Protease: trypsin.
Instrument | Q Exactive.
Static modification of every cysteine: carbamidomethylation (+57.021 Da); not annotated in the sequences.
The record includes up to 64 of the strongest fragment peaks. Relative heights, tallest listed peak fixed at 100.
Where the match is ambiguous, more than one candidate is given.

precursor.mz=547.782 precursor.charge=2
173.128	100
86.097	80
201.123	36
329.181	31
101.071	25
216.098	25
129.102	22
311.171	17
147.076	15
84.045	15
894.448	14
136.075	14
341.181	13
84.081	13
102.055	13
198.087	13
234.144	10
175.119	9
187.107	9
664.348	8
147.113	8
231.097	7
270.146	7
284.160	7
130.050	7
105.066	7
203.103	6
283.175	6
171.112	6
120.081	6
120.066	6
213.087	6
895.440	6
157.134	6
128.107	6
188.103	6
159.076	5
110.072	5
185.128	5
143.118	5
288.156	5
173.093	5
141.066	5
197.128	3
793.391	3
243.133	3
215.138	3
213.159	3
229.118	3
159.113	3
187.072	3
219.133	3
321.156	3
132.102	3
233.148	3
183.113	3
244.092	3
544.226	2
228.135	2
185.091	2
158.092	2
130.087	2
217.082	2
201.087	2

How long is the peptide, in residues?
Number of residues: 10.

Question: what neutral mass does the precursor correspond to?
1093.549 Da; that is (m/z − 1.00728) times 2.

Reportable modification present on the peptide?
No modifications to list.

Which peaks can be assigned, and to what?
84.05 (Imm-E-18), 84.08 (Imm-K-17), 102.06 (Imm-E), 129.10 (y1-18), 130.09 (y1-17), 147.11 (y1), 173.13 (a2), 183.11 (b2-18), 201.12 (b2), 234.14 (y2), 270.15 (TVS-18 internal), 284.16 (b3-18), 288.16 (TVS internal), 664.35 (y6), 793.39 (y7), 894.45 (y8)

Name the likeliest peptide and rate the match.
TVTETETVSK 0.99